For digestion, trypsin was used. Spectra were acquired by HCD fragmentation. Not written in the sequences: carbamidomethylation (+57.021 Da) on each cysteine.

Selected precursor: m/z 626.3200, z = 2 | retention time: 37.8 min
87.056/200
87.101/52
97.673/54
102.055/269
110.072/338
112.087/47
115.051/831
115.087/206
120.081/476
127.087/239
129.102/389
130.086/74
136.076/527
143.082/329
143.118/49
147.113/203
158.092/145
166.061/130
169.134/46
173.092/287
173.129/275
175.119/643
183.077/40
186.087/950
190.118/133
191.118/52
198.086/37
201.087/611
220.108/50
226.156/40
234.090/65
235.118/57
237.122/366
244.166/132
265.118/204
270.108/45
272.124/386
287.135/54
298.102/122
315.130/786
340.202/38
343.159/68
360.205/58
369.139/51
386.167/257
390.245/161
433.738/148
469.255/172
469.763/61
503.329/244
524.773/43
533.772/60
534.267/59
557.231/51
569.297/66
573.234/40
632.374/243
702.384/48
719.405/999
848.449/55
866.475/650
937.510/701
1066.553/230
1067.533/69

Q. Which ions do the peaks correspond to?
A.
mz,ion
175.119,y1 +R
390.245,y3 +SK
503.329,y4 +L
632.374,y5 +E
719.405,y6 +S
360.205,y6++
866.475,y7 +F
433.738,y7++
937.510,y8 +A
469.255,y8++
1066.553,y9 +E
569.297,y10++ +A
115.051,b1 +[Carbamyl]-A
186.087,b2 +A
315.130,b3 +E
386.167,b4 +A
702.384,y6-NH3
524.773,y9-H2O++
87.056,a1
158.092,a2
287.135,a3
173.092,int AE-CO
183.077,int AE-H2O
201.087,int AE
272.124,int AEA
102.055,E immonium
112.087,R-NH3 immonium
120.081,F immonium

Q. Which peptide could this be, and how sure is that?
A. [Carbamyl]-AAEAFSELSKR
Estimated confidence: 99%

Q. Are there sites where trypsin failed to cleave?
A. Uncut after K10; total 1.

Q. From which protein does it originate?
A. Epidermal growth factor receptor kinase substrate 8 (EPS8, Q12929), residues 290 to 300.